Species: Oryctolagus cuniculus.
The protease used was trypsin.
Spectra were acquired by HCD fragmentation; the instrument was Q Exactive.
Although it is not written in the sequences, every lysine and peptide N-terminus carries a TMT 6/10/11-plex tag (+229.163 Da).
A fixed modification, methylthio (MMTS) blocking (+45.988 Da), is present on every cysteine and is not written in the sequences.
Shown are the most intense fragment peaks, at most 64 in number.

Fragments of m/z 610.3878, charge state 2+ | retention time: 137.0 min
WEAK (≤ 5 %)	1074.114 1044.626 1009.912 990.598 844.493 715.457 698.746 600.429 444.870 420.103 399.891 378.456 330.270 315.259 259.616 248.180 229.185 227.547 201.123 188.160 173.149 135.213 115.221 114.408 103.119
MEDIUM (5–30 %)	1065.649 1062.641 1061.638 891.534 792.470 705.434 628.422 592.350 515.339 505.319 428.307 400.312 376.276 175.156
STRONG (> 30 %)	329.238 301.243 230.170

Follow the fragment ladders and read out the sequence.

The precursor has m/z 610.3878 and charge 2+, which gives a neutral mass of 1218.761 Da.

y series, read from the C-terminus, beginning at water plus a proton (19.018):
y1 376.276: +357.258 = K(+229.16)
y2 505.319: +129.043 = E
y3 592.350: +87.031 = S
y4 705.434: +113.084 = L/I
y5 792.470: +87.036 = S
y6 891.534: +99.064 = V
Beyond the last y ion, up to the whole peptide (MH+): 328.23 = V with the terminal +229.16

b fragments, read from the N-terminus, starting with one proton (1.007):
b1 329.238: +328.231 = V with the terminal +229.16
b2 428.307: +99.069 = V
b3 515.339: +87.032 = S
b4 628.422: +113.083 = L/I
b5 715.457: +87.035 = S
b6 844.493: +129.036 = E
Step from the final b ion to the whole peptide (MH+ - H2O): 357.26 = K(+229.16)

Calculated mass 1218.759 Da; matched peptide VVSLSEK. Telling L from I takes more than these masses.

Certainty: high
Labelled peaks: intact tag at 230.170, b1 at 329.238, a1 at 301.243, y1 at 376.276, b2 at 428.307, b3 at 515.339, y3 at 592.350, y6 at 891.534, y5 at 792.470, b4 at 628.422, y4 at 705.434, a2 at 400.312, y2 at 505.319, b6 at 844.493, b5 at 715.457, a4 at 600.429, internal SL at 201.123